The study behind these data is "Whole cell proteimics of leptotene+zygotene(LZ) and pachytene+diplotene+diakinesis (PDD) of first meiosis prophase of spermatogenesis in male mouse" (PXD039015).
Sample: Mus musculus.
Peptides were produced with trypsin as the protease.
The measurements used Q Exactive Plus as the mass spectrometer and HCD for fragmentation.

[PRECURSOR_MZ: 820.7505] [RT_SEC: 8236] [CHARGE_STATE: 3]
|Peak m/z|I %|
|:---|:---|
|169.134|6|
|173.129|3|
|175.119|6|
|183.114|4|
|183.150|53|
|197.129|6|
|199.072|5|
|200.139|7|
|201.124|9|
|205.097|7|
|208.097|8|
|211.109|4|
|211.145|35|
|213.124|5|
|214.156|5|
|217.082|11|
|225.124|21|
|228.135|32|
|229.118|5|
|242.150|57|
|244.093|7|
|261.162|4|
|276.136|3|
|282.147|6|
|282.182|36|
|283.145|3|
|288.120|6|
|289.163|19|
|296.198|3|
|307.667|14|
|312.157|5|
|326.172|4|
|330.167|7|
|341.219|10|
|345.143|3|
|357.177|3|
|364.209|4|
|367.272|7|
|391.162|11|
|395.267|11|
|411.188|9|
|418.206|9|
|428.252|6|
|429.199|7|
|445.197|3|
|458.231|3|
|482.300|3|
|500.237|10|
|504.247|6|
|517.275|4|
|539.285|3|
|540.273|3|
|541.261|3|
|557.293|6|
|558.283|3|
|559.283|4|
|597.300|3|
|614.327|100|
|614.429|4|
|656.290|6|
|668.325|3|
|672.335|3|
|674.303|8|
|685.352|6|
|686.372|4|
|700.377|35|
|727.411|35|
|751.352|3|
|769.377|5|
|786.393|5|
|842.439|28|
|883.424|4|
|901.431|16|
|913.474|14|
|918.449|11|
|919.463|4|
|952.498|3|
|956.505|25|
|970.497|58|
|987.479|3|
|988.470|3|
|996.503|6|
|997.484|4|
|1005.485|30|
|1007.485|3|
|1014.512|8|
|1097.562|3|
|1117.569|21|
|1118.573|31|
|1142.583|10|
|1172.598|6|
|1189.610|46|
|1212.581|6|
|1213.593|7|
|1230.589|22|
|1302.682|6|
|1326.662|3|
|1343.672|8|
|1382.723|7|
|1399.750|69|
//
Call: INLSEQTDITDLFGADLPVEGGR
Confidence in the match: secure
Close rivals: n/a
Chemical formula: C106H170N28O39
Theoretical neutral mass: 2459.2180 Da
Share of listed intensity explained: 56%
From protein: Midasin (Mdn1, A2ANY6)
Order taken from the database: I1-N2, T7-D8, T10-D11
Fragment matches: 175.119 y1; 289.163 y3; 418.206 y4; 517.275 y5; 614.327 y6; 307.667 y6 2+; 727.411 y7; 364.209 y7 2+; 842.439 y8; 913.474 y9; 970.497 y10; 1117.569 y11; 559.283 y11 2+; 228.135 b2; 341.219 b3; 428.252 b4; 557.293 b5; 685.352 b6; 901.431 b8; 1014.512 b9; 1230.589 b11; 1343.672 b12; 597.300 y6-NH3; 211.109 b2-NH3; 539.285 b5-H2O; 540.273 b5-NH3; 668.325 b6-NH3; 769.377 b7-NH3; 883.424 b8-H2O; 996.503 b9-H2O; 997.484 b9-NH3; 1212.581 b11-H2O; 200.139 a2; 169.134 int PV-CO; 173.129 int LS-CO; 183.114 int LS-H2O; 183.150 int LP-CO; 197.129 int PV; 199.072 int SE-H2O; 201.124 int LS; 205.097 int FG; 211.145 int LP; 217.082 int SE; 229.118 int DI; 244.093 int GAD; 261.162 int LF; 276.136 int FGA; 312.157 int LSE-H2O; 326.172 int DLP; 330.167 int LSE; 345.143 int SEQ; 357.177 int GADL; 391.162 int FGAD; 445.197 int DITD; 1213.593 b11-H2O isotope